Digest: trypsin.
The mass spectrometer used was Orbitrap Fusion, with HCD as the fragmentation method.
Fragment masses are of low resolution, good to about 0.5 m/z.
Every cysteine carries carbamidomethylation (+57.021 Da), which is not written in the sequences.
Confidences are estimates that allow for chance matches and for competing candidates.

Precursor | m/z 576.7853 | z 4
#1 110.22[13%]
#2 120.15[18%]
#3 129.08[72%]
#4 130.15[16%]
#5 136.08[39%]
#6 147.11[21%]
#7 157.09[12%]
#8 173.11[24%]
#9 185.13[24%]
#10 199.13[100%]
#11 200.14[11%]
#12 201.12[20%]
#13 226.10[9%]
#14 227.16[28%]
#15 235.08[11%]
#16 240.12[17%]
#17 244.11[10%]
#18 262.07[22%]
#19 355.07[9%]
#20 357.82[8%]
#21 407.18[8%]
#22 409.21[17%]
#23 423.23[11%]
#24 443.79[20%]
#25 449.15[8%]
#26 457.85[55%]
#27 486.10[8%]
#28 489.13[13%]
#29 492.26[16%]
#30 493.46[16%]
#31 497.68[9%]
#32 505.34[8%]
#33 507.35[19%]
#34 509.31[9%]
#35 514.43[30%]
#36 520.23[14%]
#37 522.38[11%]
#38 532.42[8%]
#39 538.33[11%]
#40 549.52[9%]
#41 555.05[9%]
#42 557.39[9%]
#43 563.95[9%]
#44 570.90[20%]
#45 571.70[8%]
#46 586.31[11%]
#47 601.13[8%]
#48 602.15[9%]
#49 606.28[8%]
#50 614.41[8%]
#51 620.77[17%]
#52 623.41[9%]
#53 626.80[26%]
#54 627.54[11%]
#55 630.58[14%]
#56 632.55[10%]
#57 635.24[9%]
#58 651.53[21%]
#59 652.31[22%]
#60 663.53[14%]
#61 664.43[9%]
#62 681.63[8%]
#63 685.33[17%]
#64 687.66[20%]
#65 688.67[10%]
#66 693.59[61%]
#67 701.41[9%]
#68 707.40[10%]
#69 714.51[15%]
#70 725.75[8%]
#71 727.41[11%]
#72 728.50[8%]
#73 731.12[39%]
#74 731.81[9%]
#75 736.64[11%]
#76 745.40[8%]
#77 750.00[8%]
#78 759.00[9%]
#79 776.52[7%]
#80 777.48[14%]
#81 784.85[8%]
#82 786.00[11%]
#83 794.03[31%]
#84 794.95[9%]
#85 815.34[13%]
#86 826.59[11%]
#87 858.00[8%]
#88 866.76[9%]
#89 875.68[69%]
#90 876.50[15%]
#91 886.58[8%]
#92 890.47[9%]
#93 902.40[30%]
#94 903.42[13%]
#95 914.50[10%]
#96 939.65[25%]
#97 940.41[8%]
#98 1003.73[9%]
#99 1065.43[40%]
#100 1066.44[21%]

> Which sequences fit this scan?
LLAEKYGVEHVYSYNEFDK
Confidence in the match: 99%
Other possibilities: none close

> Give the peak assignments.
120.15 imm. F; 129.08 y1-H2O; 136.08 imm. Y; 147.11 y1; 199.13 a2; 227.16 b2; 244.11 y2-H2O; 262.07 y2; 409.21 y3; 520.23 y4-H2O; 538.33 y4 or b5-NH3; 570.90 b10++; 635.24 y5-NH3; 651.53 y10++; 652.31 y5; 681.63 b17+++; 693.59 y17+++; 701.41 b6-NH3; 731.12 y18+++; 745.40 b13++; 794.03 y13++; 815.34 y6; 875.68 y14++; 902.40 y7; 903.42 y7 isotope; 939.65 y15++ or b16-H2O++; 1065.43 y8; 1066.44 y8 isotope

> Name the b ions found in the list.
b2, b10, b13 and b17.

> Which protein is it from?
Gfo/Idh/MocA family oxidoreductase (N4G62_00740, A0ABU5LKV7, Sphingomonas sanguinis), residues 54 to 72.

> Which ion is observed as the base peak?
The identity of the m/z 199.13 peak is a2: the first 2 residues (LL), charge 1+, minus CO.

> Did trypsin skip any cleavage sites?
n = 1; after K5.